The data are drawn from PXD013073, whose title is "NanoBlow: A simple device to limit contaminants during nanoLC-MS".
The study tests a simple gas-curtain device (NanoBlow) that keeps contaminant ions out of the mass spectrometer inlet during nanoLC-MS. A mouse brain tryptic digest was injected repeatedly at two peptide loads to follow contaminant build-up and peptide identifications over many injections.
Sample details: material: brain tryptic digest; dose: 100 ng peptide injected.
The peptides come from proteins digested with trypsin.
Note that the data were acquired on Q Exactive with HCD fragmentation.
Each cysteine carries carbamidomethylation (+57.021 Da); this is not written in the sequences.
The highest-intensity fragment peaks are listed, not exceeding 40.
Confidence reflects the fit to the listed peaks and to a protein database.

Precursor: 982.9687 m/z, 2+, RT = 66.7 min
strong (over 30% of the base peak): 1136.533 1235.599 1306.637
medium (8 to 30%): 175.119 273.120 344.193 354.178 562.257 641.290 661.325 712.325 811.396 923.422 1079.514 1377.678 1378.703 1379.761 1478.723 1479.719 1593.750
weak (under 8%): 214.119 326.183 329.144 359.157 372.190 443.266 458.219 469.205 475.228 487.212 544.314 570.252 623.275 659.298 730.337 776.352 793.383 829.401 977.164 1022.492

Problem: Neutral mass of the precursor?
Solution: Multiplying (m/z − 1.00728) by 2 gives a neutral mass of 1963.923 Da.

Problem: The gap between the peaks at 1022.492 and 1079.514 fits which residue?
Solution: The gap amounts to 57.022; the matching residue is glycine (G) at residue mass 57.021.

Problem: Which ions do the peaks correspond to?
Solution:
y1+ +R: 175.119
y4+ +NAD: 475.228
y5+ +S: 562.257
y6+ +V: 661.325
y7+ +D: 776.352
y8+ +F: 923.422
y9+ +V: 1022.492
y10+ +G: 1079.514
y11+ +G: 1136.533
y12+ +V: 1235.599
y13+ +A: 1306.637
y14+ +A: 1377.678
y15+ +T: 1478.723
y16+ +D: 1593.750
b4+: 273.120
b5+ +V: 372.190
b6+ +D: 487.212
b8+ +TA: 659.298
b9+ +A: 730.337
b10+ +V: 829.401
b5-H2O+: 354.178
b6-H2O+: 469.205
b7-H2O+: 570.252
b8-H2O+: 641.290
b9-H2O+: 712.325
b10-H2O+: 811.396
a5+: 344.193
int GGV: 214.119
int GGVD: 329.144
int DTAA: 359.157
y15+ isotope: 1479.719

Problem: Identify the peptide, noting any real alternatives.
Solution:
1. GTGGVDTAAVGGVFDVSNADR (prob. 0.99)

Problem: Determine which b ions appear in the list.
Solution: b4, b5, b6, b8, b9 and b10.